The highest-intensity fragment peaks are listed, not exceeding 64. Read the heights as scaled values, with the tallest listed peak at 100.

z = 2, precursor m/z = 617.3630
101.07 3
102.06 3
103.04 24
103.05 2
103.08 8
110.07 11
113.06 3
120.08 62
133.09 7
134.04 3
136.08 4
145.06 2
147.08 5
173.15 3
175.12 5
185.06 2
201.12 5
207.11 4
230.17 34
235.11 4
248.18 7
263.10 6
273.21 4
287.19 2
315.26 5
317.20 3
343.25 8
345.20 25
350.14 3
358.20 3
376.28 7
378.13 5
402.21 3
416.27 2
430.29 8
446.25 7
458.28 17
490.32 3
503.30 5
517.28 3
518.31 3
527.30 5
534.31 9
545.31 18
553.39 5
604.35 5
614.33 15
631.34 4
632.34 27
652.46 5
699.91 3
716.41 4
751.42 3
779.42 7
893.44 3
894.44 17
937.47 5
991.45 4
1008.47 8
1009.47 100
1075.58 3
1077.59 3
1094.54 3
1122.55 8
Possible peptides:
* [TMT6plex]-LFPEVPFR (less likely)
Neutral mass: 1232.711 Da
Identified fragments: 175.12 = y1, 518.31 = y4, 446.25 = y7(2+), 343.25 = b1, 490.32 = b2, 716.41 = b4, 402.21 = y3-17, 315.26 = a1, 102.06 = immonium E, 120.08 = immonium F, 230.17 = tag ion

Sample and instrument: Biological source: Equus caballus. Sample details: material: saliva; mixed conditions: acute abdominal disease and healthy horses with pooled internal standard. Proteins were cut into peptides with trypsin. The peptides were measured on Q Exactive Plus.